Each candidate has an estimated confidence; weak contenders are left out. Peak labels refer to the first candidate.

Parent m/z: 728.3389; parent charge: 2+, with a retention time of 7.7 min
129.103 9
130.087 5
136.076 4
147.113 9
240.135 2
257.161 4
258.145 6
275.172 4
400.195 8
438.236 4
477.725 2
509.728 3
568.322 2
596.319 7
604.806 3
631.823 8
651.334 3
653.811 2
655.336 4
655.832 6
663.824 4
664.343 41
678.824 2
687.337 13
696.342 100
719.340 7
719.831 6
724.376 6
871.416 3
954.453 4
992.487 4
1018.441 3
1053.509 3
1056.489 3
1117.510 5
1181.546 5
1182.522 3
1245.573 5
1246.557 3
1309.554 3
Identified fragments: 147.113 y1 +K; 275.172 y2 +Q; 438.236 y3 +Y; 1056.489 y8; 663.824 y10^2+ +NR; 400.195 b3 +ENR; 596.319 b5 +PV; 724.376 b6 +Q; 871.416 b7 +M(+15.99); 1018.441 b8 +M(+15.99); 509.728 b8^2+; 129.103 y1-H2O; 130.087 y1-NH3; 257.161 y2-H2O; 258.145 y2-NH3; 992.487 y8-CH4SO; 631.823 y10-CH4SO^2+; 954.453 b8-CH4SO; 1117.510 b9-CH4SO; 1245.573 b10-CH4SO; 568.322 a5; 696.342 precursor-CH4SO^2+; 719.340 precursor-H2O^2+; 719.831 precursor-NH3^2+; 136.076 Y immonium
Candidates, best first:
1) ENRPVQM(+15.99)M(+15.99)YQK - confident
Mods: oxidation on M7 and oxidation on M8 | Formula: C60H98N18O20S2 | Theoretical neutral mass: 1454.6646 Da | Explained intensity: 70% | Bonds covered: 8 of 10 | Protein match: Leukocyte elastase inhibitor isoform X1 (serpinb1, A0AC58I2K6) | Position in protein: 191-201 | Species: Danio rerio | Observed mass: 1454.663 Da

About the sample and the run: This sample is of Danio rerio origin. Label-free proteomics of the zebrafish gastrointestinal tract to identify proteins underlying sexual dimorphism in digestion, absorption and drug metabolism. Conditions of this sample: material: gastrointestinal tract. Peptides were generated by digestion with trypsin. Which instrument and fragmentation? Q Exactive HF and HCD.